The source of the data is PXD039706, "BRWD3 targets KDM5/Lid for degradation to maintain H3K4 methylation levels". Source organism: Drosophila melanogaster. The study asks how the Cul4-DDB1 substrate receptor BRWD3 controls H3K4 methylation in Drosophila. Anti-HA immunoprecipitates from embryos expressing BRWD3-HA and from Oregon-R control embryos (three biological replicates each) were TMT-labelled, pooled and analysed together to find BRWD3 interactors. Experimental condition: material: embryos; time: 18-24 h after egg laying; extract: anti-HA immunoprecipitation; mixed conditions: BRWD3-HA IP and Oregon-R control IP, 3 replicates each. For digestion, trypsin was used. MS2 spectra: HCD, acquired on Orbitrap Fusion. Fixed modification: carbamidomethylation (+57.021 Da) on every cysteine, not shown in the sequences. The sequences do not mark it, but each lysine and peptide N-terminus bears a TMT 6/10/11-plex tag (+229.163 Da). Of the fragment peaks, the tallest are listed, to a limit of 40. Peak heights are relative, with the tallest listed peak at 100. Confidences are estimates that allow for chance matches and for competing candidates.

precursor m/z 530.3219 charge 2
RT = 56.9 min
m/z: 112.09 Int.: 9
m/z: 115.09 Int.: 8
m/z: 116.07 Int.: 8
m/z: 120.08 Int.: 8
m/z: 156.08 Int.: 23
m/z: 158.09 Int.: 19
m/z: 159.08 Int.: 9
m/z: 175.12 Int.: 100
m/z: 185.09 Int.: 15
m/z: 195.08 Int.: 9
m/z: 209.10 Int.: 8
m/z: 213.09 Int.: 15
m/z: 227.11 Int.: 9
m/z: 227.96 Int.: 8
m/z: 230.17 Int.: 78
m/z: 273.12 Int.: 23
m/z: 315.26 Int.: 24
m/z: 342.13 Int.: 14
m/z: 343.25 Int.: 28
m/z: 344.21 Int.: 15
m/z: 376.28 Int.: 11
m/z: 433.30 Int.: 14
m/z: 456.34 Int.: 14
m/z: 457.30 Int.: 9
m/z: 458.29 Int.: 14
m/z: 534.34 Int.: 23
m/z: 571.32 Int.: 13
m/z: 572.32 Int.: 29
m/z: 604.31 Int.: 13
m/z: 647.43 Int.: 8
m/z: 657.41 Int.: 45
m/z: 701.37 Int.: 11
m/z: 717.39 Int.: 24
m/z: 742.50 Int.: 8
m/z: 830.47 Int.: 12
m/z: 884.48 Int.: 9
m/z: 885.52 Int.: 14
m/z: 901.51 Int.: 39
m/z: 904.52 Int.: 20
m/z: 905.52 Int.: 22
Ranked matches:
* LLSGGLDR: strong
* LISGGLDR: very weak
Mods: only the fixed ones
Calculated mass: 1058.6287 Da
Precursor mass error: +0.5 ppm
Matched intensity: 50%
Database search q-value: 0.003
Neutral mass: 1058.629 Da
Assigned peaks, taking the likeliest candidate: imm(R-NH3) = 112.09; y1-NH3 = 158.09; y1 = 175.12; cleaved tag = 230.17; y2-NH3 = 273.12; a1 = 315.26; b1 = 343.25; b2 = 456.34; y6 = 604.31; b5 = 657.41; y7 = 717.39; b7 = 885.52